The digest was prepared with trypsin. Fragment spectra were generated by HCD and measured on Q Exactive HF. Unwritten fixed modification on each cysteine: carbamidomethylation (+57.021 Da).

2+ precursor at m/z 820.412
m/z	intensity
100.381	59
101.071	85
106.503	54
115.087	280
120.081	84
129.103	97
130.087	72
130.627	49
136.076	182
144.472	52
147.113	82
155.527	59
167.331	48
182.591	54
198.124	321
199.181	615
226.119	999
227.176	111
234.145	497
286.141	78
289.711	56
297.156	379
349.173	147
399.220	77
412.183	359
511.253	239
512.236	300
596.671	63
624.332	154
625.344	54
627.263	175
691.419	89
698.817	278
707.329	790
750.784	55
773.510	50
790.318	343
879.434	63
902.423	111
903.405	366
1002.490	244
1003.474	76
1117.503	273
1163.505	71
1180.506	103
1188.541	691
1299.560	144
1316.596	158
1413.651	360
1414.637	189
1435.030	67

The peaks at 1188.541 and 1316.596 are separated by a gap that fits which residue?
Delta = 128.055; match: glutamine (Q) (residue mass 128.059).

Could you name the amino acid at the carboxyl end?
Lysine, i.e. K.

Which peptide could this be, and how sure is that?
IIPQADVLYDYDSK, probability 0.99

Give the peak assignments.
y1+ at 147.11, y2+ at 234.15, y3+ at 349.17, y4+ at 512.24, y5+ at 627.26, y6+ at 790.32, y7+ at 903.41, y8+ at 1002.49, y9+ at 1117.50, y10+ at 1188.54, y11+ at 1316.60, y12+ at 1413.65, y12++ at 707.33, b2+ at 227.18, y1-H2O+ at 129.10, y1-NH3+ at 130.09, y11-NH3+ at 1299.56, y12-NH3++ at 698.82, a2+ at 199.18, PQ-CO internal at 198.12, PQ internal at 226.12, ADV internal at 286.14, PQA internal at 297.16, PQAD internal at 412.18, PQADV internal at 511.25, PQADVL internal at 624.33, Imm-Q at 101.07, Imm-Y at 136.08

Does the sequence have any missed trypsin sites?
Missed sites: 0.

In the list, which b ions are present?
b2.

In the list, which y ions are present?
y1, y2, y3, y4, y5, y6, y7, y8, y9, y10, y11 and y12.

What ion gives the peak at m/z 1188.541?
Ion: y10+. m/z: 1188.541. Corresponds to the last 10 residues (ADVLYDYDSK), charge 1+.